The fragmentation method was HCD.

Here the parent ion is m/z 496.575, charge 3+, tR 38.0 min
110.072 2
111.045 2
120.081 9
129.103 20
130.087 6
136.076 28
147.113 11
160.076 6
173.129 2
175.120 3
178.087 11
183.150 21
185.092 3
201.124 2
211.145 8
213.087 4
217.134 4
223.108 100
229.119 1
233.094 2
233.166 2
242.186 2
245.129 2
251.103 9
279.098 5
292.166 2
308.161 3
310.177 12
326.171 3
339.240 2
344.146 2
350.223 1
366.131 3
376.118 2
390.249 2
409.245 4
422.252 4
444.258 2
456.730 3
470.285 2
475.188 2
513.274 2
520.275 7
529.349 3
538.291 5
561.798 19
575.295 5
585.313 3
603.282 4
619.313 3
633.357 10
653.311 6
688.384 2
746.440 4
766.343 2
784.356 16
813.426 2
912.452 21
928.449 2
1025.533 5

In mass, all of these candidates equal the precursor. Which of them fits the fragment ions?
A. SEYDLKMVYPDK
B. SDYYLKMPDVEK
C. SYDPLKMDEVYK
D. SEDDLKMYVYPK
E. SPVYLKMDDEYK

Answer: C
b and y ions matched: 1 for A, 3 for B, 14 for C, 1 for D and 3 for E.

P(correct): 0.99
Marked peaks: 129.103 = y1-H2O, 130.087 = y1-NH3, 136.076 = imm. Y, 147.113 = y1, 183.150 = int PL-CO, 185.092 = int DP-CO, 201.124 = int EV-CO, 211.145 = int PL, 213.087 = int DP, 223.108 = a2, 229.119 = int EV, 233.094 = b2-H2O, 242.186 = int LK, 251.103 = b2, 279.098 = int YD, 292.166 = y2-H2O, 310.177 = y2, 326.171 = int DPL, 339.240 = int PLK, 344.146 = int DEV, 366.131 = b3, 376.118 = int MDE, 409.245 = y3, 456.730 = y7++, 475.188 = int MDEV, 513.274 = y8++, 520.275 = y4-H2O, 538.291 = y4, 561.798 = y9++, 619.313 = y10++, 653.311 = y5, 766.343 = y6-H2O, 784.356 = y6, 912.452 = y7, 1025.533 = y8